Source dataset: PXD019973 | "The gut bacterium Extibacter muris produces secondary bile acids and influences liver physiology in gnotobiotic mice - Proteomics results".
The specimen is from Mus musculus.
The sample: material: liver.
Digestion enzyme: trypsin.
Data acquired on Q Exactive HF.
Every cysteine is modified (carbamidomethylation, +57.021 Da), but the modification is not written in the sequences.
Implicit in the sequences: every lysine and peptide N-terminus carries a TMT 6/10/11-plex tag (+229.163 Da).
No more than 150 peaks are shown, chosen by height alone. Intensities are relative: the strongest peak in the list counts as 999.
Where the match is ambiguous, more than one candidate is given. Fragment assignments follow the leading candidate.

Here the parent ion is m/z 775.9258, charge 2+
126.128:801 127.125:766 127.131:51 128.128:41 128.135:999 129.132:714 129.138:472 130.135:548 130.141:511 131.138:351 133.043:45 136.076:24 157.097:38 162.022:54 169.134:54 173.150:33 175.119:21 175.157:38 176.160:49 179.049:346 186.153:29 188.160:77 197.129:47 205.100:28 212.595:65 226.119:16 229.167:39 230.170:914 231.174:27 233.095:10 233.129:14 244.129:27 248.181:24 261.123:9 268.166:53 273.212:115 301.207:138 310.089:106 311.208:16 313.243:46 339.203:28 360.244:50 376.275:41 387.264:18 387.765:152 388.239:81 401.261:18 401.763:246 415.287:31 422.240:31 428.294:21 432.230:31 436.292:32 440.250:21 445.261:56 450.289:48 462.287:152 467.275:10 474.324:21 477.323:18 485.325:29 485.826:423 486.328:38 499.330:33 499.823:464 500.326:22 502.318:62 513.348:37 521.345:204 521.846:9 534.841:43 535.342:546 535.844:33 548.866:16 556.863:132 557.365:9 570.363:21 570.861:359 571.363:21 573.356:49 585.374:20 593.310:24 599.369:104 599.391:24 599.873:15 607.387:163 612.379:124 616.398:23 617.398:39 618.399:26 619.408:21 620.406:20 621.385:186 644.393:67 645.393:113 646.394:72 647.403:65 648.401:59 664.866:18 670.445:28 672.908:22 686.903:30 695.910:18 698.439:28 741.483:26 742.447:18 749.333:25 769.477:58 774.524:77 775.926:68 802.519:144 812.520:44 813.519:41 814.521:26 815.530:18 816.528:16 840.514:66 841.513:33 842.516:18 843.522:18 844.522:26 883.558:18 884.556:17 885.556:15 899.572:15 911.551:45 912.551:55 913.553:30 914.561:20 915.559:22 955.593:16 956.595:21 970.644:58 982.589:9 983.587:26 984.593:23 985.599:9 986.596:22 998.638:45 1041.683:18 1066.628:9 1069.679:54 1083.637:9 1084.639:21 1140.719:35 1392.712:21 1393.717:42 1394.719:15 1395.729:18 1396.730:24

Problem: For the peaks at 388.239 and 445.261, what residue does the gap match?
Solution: Difference 57.022, in line with glycine (G) (residue mass 57.021).

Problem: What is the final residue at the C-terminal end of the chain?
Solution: Cysteine, symbol C.

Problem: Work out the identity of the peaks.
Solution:
reporter ion 128.135
intact tag 230.170
reporter ion 126.128
reporter ion 127.125
reporter ion 129.132
reporter ion 130.135
b7++ 535.342
reporter ion 130.141
reporter ion 129.138
b6++ 499.823
b8++ 570.861
reporter ion 131.138
y1 179.049
b9++ 621.385
b4 802.519
b1 301.207
b9-H2O++ 612.379
a1 273.212
y2 310.089
int. SGKP 599.369
b2 388.239
a4 774.524
parent++ 775.926
int. SGK 502.318
a6 970.644
b3 445.261
b7 1069.679
int. PVA 268.166
reporter ion 127.131
a2 360.244
b5++ 450.289
C(cam) immonium 133.043
b6 998.638
reporter ion 128.128
b8 1140.719
b7++ iso1 535.844
b10++ 686.903
int. PVAA 339.203
int. AAT 244.129
intact tag iso1 231.174
y7 749.333
b6++ iso1 500.326
int. PVAAT 440.250
b8++ iso1 571.363
a7 1041.683
int. AAT-H2O 226.119
b5 899.572

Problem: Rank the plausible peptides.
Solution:
  ASGKPVAATMC - almost certain, 99%

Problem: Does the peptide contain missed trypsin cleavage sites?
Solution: None present.

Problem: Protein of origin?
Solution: Betaine--homocysteine S-methyltransferase 1 (Bhmt, O35490), residues 176 to 186.